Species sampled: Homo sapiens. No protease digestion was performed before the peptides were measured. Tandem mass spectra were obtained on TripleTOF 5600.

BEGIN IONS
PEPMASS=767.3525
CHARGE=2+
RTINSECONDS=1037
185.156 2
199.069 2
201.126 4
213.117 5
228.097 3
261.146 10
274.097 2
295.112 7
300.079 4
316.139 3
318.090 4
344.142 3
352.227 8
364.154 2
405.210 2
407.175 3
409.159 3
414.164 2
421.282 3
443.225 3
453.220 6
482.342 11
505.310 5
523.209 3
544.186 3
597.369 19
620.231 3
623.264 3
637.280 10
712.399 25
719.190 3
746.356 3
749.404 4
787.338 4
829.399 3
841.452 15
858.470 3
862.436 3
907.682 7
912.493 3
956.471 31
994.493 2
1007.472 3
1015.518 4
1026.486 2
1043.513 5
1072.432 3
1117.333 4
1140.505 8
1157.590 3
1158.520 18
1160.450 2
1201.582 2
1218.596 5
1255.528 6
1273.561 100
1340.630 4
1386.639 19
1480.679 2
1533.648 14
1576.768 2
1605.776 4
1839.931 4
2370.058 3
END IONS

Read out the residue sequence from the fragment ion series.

Precursor m/z = 767.3525, charge = 2+, neutral mass = 1532.690 Da.

b ladder from the N-terminus, baseline proton = 1.007:
b? 482.342: +481.335 = unidentified residues
b? 597.369: +115.027 = D
b? 712.399: +115.030 = D
b? 841.452: +129.053 = E
b? 956.471: +115.019 = D
b? 1043.513: +87.042 = S
b? 1158.520: +115.007 = D
b? 1273.561: +115.041 = D
b? 1386.639: +113.078 = L/I
Gap from the last b ion to MH+ - H2O: 129.05 = E

Combined: <gap 481.335>DDEDSDDLE. These steps give only the mass of each gap. Each L may be isoleucine.

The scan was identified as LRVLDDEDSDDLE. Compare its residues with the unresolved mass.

LRVL weighs 481.338, for the gap of 481.335.
Its calculated mass is 1532.684 Da, and the precursor gives 1532.690.

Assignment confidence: 99%
Peak assignments: 261.146 = y2 | 482.342 = b4 | 597.369 = b5 | 637.280 = b11 2+ | 712.399 = b6 | 841.452 = b7 | 956.471 = b8 | 1026.486 = b9-NH3 | 1043.513 = b9 | 1140.505 = b10-H2O | 1158.520 = b10 | 1255.528 = b11-H2O | 1273.561 = b11 | 1386.639 = b12